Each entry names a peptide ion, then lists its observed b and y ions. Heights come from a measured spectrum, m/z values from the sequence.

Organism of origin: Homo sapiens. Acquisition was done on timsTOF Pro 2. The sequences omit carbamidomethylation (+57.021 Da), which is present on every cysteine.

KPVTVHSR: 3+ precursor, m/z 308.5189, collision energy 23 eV
249.64 | 36 = y_4++; 262.15 | 48 = y_2; 325.22 | 42 = b_3
399.21 | 59 = y_3; 426.27 | 15 = b_4; 498.28 | 76 = y_4
599.33 | 100 = y_5; 698.39 | 79 = y_6

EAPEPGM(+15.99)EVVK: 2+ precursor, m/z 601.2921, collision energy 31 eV
246.18 | 49 = y_2; 298.14 | 23 = b_3; 345.25 | 22 = y_3
427.18 | 11 = b_4; 474.29 | 10 = y_4; 678.35 | 39 = y_6
775.40 | 100 = y_7; 904.44 | 53 = y_8; 1001.50 | 35 = y_9
1055.47 | 11 = b_10

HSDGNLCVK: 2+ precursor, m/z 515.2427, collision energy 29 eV
225.10 | 34 = b_2; 340.13 | 58 = b_3; 397.15 | 52 = b_4
406.21 | 61 = y_3; 511.19 | 70 = b_5; 519.30 | 44 = y_4
624.27 | 100 = b_6; 633.34 | 56 = y_5; 690.36 | 29 = y_6
784.30 | 65 = b_7; 805.39 | 39 = y_7; 883.37 | 14 = b_8
892.42 | 72 = y_8

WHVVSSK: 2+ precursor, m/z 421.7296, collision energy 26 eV
321.18 | 100 = y_3; 324.15 | 82 = b_2; 420.25 | 68 = y_4
423.21 | 42 = b_3; 519.31 | 78 = y_5; 609.31 | 68 = b_5
656.37 | 42 = y_6

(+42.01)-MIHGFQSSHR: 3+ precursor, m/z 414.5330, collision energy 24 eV
200.11 | 80 = y_3++; 312.18 | 14 = y_2; 399.21 | 48 = y_3
424.20 | 19 = b_3; 478.23 | 36 = y_8++; 481.22 | 39 = b_4
486.24 | 100 = y_4; 534.77 | 32 = y_9++; 614.30 | 5 = y_5
628.29 | 32 = b_5; 756.35 | 16 = b_6; 761.37 | 20 = y_6
818.39 | 30 = y_7; 955.45 | 10 = y_8

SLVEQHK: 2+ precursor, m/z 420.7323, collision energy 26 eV
201.12 | 9 = b_2; 284.17 | 23 = y_2; 412.23 | 30 = y_3
429.23 | 19 = b_4; 541.27 | 54 = y_4; 640.34 | 100 = y_5
694.35 | 10 = b_6; 753.43 | 4 = y_6

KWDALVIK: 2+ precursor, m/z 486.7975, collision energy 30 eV
260.20 | 30 = y_2; 315.18 | 26 = b_2; 359.27 | 45 = y_3
430.21 | 47 = b_3; 472.35 | 56 = y_4; 501.25 | 56 = b_4
543.39 | 39 = y_5; 614.33 | 100 = b_5; 658.41 | 65 = y_6
713.40 | 54 = b_6; 844.49 | 10 = y_7

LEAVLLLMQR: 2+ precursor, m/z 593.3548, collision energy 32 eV
243.13 | 71 = b_2; 303.18 | 15 = y_2; 314.17 | 82 = b_3
413.24 | 16 = b_4; 434.22 | 31 = y_3; 526.32 | 34 = b_5
547.30 | 100 = y_4; 639.41 | 38 = b_6; 660.39 | 78 = y_5
773.47 | 75 = y_6; 872.54 | 23 = y_7; 943.58 | 36 = y_8
1072.62 | 14 = y_9

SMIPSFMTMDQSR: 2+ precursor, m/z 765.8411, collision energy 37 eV
219.08 | 64 = b_2; 332.16 | 100 = b_3; 390.21 | 35 = y_3
429.22 | 21 = b_4; 505.24 | 20 = y_4; 516.25 | 20 = b_5
636.28 | 37 = y_5; 737.32 | 56 = y_6; 868.37 | 20 = y_7
1015.43 | 9 = y_8; 1102.47 | 20 = y_9; 1199.52 | 47 = y_10
1312.60 | 17 = y_11

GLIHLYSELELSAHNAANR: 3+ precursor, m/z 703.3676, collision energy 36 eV
284.20 | 21 = b_3; 341.67 | 50 = y_6++; 360.20 | 14 = y_3
377.19 | 23 = y_7++; 420.71 | 41 = y_8++; 421.26 | 100 = b_4
431.24 | 36 = y_4; 457.24 | 47 = b_8++; 477.25 | 26 = y_9++
513.78 | 52 = b_9++; 534.34 | 17 = b_5; 541.77 | 60 = y_10++
545.28 | 55 = y_5; 578.31 | 36 = b_10++; 598.31 | 52 = y_11++
634.85 | 18 = b_11++; 662.83 | 19 = y_12++; 682.34 | 55 = y_6
697.40 | 32 = b_6; 706.35 | 49 = y_13++; 753.38 | 23 = y_7
782.41 | 33 = b_14++; 784.44 | 7 = b_7; 787.88 | 33 = y_14++
839.43 | 31 = b_15++; 840.41 | 42 = y_8; 844.42 | 25 = y_15++
912.95 | 55 = y_16++; 913.48 | 8 = b_8; 953.49 | 23 = y_9
1026.56 | 6 = b_9; 1155.60 | 6 = b_10; 1195.62 | 20 = y_11

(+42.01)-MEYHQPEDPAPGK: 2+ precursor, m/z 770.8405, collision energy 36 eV
301.19 | 100 = y_3; 466.16 | 75 = b_3; 469.28 | 42 = y_5
603.22 | 40 = b_4; 731.28 | 44 = b_5; 810.40 | 21 = y_8

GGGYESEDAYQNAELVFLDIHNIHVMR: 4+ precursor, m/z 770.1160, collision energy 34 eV
306.16 | 29 = y_2; 335.14 | 28 = b_4; 453.74 | 54 = y_7++
464.18 | 54 = b_5; 542.29 | 47 = y_4; 567.80 | 48 = y_9++
624.34 | 74 = y_10++; 655.37 | 11 = y_5; 697.87 | 100 = y_11++
747.41 | 53 = y_12++; 769.41 | 24 = y_6; 803.95 | 39 = y_13++
866.32 | 21 = b_9; 868.47 | 29 = y_14++; 903.99 | 10 = y_15++
961.01 | 48 = y_16++; 1019.56 | 11 = y_8; 1029.38 | 22 = b_10
1142.09 | 34 = y_19++

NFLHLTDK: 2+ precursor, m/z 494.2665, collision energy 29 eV
262.12 | 60 = b_2; 262.14 | 71 = y_2; 363.19 | 42 = y_3
375.20 | 31 = b_3; 476.27 | 100 = y_4; 512.26 | 43 = b_4
613.33 | 74 = y_5; 625.35 | 89 = b_5; 726.39 | 33 = b_6
726.41 | 68 = y_6; 873.48 | 51 = y_7

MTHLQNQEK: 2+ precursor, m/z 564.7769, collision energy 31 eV
370.15 | 63 = b_3; 483.24 | 47 = b_4; 518.26 | 50 = y_4
646.32 | 30 = y_5; 759.40 | 100 = y_6; 896.46 | 22 = y_7